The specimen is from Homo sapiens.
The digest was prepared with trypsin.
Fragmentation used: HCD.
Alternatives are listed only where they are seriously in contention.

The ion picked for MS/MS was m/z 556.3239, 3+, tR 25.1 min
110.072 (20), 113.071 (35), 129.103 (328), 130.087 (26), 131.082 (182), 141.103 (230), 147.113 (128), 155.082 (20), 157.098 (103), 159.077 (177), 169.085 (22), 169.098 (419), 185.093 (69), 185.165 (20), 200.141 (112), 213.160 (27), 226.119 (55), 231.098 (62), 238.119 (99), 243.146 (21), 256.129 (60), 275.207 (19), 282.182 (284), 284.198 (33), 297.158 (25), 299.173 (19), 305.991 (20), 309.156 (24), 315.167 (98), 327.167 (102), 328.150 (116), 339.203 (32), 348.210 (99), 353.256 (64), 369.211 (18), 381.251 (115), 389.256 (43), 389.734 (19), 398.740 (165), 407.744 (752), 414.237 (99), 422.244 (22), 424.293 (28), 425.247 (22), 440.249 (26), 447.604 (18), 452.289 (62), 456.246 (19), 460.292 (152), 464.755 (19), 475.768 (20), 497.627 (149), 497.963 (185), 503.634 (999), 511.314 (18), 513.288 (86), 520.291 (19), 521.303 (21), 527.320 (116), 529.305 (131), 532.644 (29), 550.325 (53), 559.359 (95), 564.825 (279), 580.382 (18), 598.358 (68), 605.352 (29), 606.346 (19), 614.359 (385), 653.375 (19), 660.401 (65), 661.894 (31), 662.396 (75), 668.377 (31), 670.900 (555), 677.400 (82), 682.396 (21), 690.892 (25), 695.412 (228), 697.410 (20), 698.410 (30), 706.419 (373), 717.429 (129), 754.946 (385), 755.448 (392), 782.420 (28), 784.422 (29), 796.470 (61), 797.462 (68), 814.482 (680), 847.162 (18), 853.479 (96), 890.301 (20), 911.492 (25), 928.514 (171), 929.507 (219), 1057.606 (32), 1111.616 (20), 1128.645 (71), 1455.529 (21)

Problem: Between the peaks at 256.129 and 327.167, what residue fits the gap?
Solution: The difference is 71.038, which corresponds to alanine (A), residue mass 71.037.

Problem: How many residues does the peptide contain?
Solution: 17 residues long.

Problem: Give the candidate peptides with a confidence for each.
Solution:
1. ASPALVAKDPGTVANKK	0.99

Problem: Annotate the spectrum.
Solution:
- 147.113: y1
- 275.207: y2
- 389.256: y3
- 460.292: y4
- 559.359: y5
- 660.401: y6
- 717.429: y7
- 814.482: y8
- 407.744: y8 2+
- 929.507: y9
- 1057.606: y10
- 529.305: y10 2+
- 1128.645: y11
- 564.825: y11 2+
- 614.359: y12 2+
- 670.900: y13 2+
- 706.419: y14 2+
- 754.946: y15 2+
- 503.634: y15 3+
- 532.644: y16 3+
- 159.077: b2
- 256.129: b3
- 327.167: b4
- 440.249: b5
- 853.479: b9
- 475.768: b10 2+
- 129.103: y1-H2O
- 130.087: y1-NH3
- 796.470: y8-H2O
- 797.462: y8-NH3
- 398.740: y8-H2O 2+
- 911.492: y9-H2O
- 456.246: y9-H2O 2+
- 1111.616: y11-NH3
- 605.352: y12-H2O 2+
- 661.894: y13-H2O 2+
- 697.410: y14-H2O 2+
- 238.119: b3-H2O
- 309.156: b4-H2O
- 422.244: b5-H2O
- 521.303: b6-H2O
- 131.082: a2
- 299.173: a4
- 550.325: p-H2O 3+
- 141.103: int PA-CO
- 155.082: int PG
- 157.098: int SP-CO
- 169.098: int PA
- 185.093: int SP
- 185.165: int LV-CO
- 200.141: int AK
- 213.160: int LV
- 243.146: int NK
- 282.182: int PAL
- 284.198: int ALV
- 315.167: int AKD
- 381.251: int PALV
- 414.237: int VAKD
- 452.289: int PALVA
- 580.382: int PALVAK
- 755.448: y15 2+ isotope